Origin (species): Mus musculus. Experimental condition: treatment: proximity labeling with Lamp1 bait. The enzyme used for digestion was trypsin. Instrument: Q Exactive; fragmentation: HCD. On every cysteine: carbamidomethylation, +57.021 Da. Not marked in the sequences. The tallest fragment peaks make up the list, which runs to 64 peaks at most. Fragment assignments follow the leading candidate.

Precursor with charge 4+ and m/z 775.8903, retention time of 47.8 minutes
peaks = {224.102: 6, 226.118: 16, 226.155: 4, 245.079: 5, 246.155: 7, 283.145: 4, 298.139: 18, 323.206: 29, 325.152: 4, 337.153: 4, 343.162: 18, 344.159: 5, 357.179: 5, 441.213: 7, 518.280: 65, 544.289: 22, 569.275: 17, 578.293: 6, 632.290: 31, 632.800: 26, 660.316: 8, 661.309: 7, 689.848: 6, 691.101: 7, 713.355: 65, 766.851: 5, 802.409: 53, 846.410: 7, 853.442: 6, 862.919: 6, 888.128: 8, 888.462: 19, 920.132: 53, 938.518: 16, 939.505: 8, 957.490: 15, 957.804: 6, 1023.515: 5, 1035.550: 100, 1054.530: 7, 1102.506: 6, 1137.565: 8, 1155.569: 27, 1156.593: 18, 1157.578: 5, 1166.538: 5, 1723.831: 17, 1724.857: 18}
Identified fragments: 713.355 is y6+, 357.179 is y6++, 938.518 is y8+ +PK, 1035.550 is y9+ +P, 518.280 is y9++, 689.848 is y12++ +SQQ, 802.409 is y14++ +PQ, 888.462 is y16++ +AT, 920.132 is y26+++, 343.162 is b4+, 224.102 is b3-H2O+, 325.152 is b4-H2O+, 226.118 is int PQ, 226.155 is int PK, 323.206 is int PPK
First choice: GSPTPSGTRPTTGQATPQSQQPPKPPEQSR
Assignment confidence: 60%